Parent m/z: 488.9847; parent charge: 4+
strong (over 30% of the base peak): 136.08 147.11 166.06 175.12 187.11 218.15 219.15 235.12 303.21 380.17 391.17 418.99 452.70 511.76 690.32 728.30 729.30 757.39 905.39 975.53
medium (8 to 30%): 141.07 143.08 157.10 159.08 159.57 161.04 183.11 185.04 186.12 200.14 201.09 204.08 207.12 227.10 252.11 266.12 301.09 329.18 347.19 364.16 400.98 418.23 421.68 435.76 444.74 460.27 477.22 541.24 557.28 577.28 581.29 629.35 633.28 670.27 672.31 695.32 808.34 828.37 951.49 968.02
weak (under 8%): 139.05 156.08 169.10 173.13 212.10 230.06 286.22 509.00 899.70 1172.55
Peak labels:
175.12 y1 +R
557.28 y5
757.39 y7 +SL
511.76 y10 2+ +AGH
577.28 y11 2+ +M
690.32 y13 2+ +PE
252.11 b2 +GH(cam)
380.17 b3 +Q
477.22 b4 +P
633.28 b12-H2O 2+
ID: GH(cam)QPPPEMAGHSLASSHR
Match probability: 0.40
Other contenders: (cam)-GHQPPPEMAGHSLASSHR [0.35]; something else [0.25]
Localization is not certain.
Precursor neutral mass: 1951.910 Da

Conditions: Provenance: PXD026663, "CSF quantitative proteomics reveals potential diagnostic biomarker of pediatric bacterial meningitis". The sample was taken from Homo sapiens. Sample details: material: cerebrospinal fluid. Digested with trypsin. The instrument was Q Exactive. Fragments with a clear isotope pattern were recalculated as singly charged ions.